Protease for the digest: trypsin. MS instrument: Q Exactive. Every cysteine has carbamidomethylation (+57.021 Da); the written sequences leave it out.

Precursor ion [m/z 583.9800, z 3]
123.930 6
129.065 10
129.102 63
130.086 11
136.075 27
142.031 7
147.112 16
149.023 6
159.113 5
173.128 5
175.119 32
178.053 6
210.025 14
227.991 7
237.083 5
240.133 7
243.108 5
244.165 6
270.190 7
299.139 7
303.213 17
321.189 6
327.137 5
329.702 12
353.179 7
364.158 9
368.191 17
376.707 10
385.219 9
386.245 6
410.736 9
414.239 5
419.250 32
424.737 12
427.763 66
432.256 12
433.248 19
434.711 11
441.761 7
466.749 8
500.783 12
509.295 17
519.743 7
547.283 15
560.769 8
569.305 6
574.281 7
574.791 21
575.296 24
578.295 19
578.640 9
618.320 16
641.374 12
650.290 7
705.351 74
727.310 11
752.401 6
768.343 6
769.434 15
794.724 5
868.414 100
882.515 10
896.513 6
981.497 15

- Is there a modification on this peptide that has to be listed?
  No reportable modification.

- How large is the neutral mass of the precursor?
  (m/z − 1.00728) × 3 = 1748.918 Da.

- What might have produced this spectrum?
  LRKENQIYSADEKR, probability 0.99

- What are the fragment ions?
  imm(Y)	136.075
y(1)	175.119
int. NQ	243.108
b(2)	270.190
y(2)	303.213
b(5)++	321.189
y(6)++	353.179
b(6)-NH3++	376.707
b(6)++	385.219
y(3)	432.256
b(7)-NH3++	433.248
y(7)++	434.711
b(7)++	441.761
y(4)	547.283
y(5)	618.320
b(5)	641.374
y(6)	705.351
b(6)-NH3	752.401
b(6)	769.434
y(7)	868.414
b(7)	882.515
y(8)	981.497

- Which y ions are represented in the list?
  y1, y2, y3, y4, y5, y6, y7 and y8.

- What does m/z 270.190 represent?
  The ion b(2) gives the peak at m/z 270.190; it corresponds to the first 2 residues (LR), charge 1+.